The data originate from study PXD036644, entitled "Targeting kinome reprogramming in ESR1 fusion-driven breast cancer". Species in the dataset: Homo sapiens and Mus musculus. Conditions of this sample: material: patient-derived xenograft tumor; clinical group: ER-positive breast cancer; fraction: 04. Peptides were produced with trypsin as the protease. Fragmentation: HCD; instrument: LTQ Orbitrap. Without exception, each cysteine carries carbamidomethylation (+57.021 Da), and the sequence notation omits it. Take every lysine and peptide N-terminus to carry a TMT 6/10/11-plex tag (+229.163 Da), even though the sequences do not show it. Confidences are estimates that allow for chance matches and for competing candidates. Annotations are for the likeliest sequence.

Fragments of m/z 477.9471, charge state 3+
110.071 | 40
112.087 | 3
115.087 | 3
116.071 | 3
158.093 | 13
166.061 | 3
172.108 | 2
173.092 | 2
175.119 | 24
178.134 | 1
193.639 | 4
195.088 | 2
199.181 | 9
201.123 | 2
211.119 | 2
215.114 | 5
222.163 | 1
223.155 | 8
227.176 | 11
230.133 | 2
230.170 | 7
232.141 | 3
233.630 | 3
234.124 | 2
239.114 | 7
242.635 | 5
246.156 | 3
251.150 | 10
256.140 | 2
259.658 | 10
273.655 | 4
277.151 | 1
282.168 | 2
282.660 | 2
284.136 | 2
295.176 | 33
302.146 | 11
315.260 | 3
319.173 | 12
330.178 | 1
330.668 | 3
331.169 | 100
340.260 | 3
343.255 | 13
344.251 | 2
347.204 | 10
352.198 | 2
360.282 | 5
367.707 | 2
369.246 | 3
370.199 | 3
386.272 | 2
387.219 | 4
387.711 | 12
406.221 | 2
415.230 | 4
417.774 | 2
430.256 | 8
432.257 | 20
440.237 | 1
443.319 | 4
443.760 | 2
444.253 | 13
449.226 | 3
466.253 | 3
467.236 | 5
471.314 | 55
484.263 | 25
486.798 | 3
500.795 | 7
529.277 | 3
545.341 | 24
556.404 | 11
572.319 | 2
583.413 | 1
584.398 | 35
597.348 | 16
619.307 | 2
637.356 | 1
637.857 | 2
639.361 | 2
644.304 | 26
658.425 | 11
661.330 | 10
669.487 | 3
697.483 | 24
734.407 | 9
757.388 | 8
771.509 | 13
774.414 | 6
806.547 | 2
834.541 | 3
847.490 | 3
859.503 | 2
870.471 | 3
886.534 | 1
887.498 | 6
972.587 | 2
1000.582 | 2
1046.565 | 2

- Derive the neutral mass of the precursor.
  Applying (m/z − 1.00728) × 3 yields 1430.819 Da.

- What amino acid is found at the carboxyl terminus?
  The residue is arginine (R).

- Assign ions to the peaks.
  175.12 y1; 232.14 y2; 319.17 y3; 432.26 y4; 545.34 y5; 658.43 y6; 771.51 y7; 886.53 y8; 1046.57 y9; 386.27 b1; 193.64 b1^2; 273.66 b2^2; 661.33 b3; 331.17 b3^2; 774.41 b4; 387.71 b4^2; 887.50 b5; 444.25 b5^2; 1000.58 b6; 500.80 b6^2; 158.09 y1-NH3; 215.11 y2-NH3; 302.15 y3-NH3; 415.23 y4-NH3; 529.28 b2-NH3; 644.30 b3-NH3; 757.39 b4-NH3; 870.47 b5-NH3; 859.50 a5; 972.59 a6; 199.18 int. II-CO; 201.12 int. IS; 227.18 int. II; 340.26 int. III; 112.09 immonium R-NH3; 230.17 tag ion

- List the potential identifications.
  {"RCDIIIISGR": 0.99}

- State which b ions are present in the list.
  b1, b2, b3, b4, b5 and b6.

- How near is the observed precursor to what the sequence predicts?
  That is an error of -2.5 ppm, since the calculated m/z is 477.9483.